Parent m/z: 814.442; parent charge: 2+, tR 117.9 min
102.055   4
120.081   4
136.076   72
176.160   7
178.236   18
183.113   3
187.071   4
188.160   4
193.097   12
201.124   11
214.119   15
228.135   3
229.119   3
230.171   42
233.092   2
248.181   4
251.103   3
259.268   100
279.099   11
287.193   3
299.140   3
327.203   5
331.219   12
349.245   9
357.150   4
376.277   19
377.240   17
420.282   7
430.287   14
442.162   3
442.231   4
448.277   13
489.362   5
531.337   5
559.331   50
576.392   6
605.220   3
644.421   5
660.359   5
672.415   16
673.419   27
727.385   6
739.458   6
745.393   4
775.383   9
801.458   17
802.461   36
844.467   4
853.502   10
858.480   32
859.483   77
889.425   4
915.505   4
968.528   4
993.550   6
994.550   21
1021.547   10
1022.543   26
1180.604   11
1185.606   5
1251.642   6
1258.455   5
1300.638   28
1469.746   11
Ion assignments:
y1 +K[TMT6plex]: 376.277
y2 +I: 489.362
y3 +S: 576.392
y4 +Y: 739.458
y5 +N: 853.502
y6 +D: 968.528
y8 +PD: 1180.604
y9 +A: 1251.642
b1 +[TMT6plex]-F: 377.240
b2 +A: 448.277
b4 +PD: 660.359
b5 +D: 775.383
b6 +N: 889.425
a1: 349.245
a2: 420.282
int(PDDNY): 605.220
Imm-F: 120.081
Imm-Y: 136.076
tag ion: 230.171
Sequences that fit:
1) [TMT6plex]-FAPDDNYSIK[TMT6plex] (prob. 0.99)
Chemical formula: C69[13C]8H116N14[15N]2O22
Theoretical neutral mass: 1626.8659 Da
Cleavages seen: 8 of 9
Source protein: Sporulation protein YpeB (ypeB, P38490)
Residues: 232-241
Neutral mass: 1626.869 Da

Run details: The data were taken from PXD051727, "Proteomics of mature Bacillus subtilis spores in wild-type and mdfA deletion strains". In terms of species, the sample is from Bacillus subtilis PY79. The study asks how metabolic differentiation during sporulation, which depends on the mdfA (yjbA) gene, affects the proteome of mature Bacillus subtilis spores. Wild-type and mdfA deletion spores were labelled with two TMT10plex tags (129C and 130N), combined, and split into eight high-pH reversed-phase fractions. Sample conditions: strain: PY79; material: mature spores; extract: high pH reversed-phase peptide fraction; fraction: 4. The protease used was trypsin. Instrument of acquisition: Orbitrap Fusion.